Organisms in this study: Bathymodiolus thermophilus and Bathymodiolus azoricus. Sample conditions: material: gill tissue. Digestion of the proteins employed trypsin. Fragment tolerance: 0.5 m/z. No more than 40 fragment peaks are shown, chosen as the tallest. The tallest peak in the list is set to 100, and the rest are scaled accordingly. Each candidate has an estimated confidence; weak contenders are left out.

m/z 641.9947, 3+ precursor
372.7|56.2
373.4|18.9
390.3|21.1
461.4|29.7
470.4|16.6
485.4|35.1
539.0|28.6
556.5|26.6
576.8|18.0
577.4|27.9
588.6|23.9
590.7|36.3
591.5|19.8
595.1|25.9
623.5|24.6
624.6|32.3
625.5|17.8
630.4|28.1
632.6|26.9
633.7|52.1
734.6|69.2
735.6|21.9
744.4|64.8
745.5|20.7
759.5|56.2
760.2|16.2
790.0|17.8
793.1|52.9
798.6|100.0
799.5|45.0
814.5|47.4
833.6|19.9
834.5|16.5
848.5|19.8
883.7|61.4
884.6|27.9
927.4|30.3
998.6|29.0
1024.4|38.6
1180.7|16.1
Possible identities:
1) ASGIQYEVGKFPWAASGR: confident, 99%
Modified residues: none | Theoretical neutral mass: 1922.9639 Da | Explained intensity: 45% | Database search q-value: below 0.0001 | Order not fixed by the main ion series: G3-I4, Y6-E7, G9-F11, P12-W13, A15-R18
Assigned peaks: 372.7 is y7²⁺ | 390.3 is y4 | 461.4 is y5 | 539.0 is y10²⁺ | 588.6 is y11²⁺ | 590.7 is b11²⁺ | 630.4 is b12-H2O²⁺ or y6-NH3 | 734.6 is y13²⁺ | 744.4 is y7 | 745.5 is y7 13C | 798.6 is y14²⁺ | 848.5 is b8 | 883.7 is y16²⁺ | 927.4 is y17²⁺ | 1180.7 is b11